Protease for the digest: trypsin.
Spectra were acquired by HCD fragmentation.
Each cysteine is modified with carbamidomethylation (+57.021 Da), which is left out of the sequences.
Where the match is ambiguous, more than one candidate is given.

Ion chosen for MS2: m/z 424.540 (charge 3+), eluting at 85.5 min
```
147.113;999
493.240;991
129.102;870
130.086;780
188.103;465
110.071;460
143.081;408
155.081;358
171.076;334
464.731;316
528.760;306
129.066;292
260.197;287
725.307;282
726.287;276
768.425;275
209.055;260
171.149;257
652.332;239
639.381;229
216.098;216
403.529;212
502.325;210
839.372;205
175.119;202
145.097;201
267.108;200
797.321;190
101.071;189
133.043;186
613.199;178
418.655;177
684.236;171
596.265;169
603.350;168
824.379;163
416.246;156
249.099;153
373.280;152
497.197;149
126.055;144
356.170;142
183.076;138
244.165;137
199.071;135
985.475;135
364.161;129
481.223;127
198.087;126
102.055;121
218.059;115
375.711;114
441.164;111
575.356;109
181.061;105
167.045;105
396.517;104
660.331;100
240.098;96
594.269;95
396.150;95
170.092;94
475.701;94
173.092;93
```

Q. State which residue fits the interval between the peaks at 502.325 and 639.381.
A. The gap amounts to 137.056; the matching residue is histidine (H) at residue mass 137.059.

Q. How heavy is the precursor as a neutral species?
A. 1270.598 Da [(m/z − 1.00728) × 3].

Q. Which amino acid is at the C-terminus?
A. K (lysine).

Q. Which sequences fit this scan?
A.
* NTAGCEHELLK (confidence 99%)

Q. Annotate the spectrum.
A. 147.113 -> y1 +K | 260.197 -> y2 +L | 373.280 -> y3 +L | 502.325 -> y4 +E | 639.381 -> y5 +H | 768.425 -> y6 +E | 464.731 -> y7^2 +C | 985.475 -> y8 +G | 493.240 -> y8^2 | 528.760 -> y9^2 +A | 216.098 -> b2 +NT | 129.102 -> y1-H2O | 130.086 -> y1-NH3 | 375.711 -> y6-H2O^2 | 198.087 -> b2-H2O | 199.071 -> b2-NH3 | 441.164 -> b8-H2O^2 | 188.103 -> a2 | 101.071 -> int(AG-CO) | 129.066 -> int(AG) | 145.097 -> int(TA-CO) | 155.081 -> int(TA-H2O) | 173.092 -> int(TA) | 218.059 -> int(GC) | 249.099 -> int(EH-H2O) | 267.108 -> int(EH) | 396.150 -> int(EHE) | 102.055 -> E immonium | 110.071 -> H immonium | 133.043 -> C(cam) immonium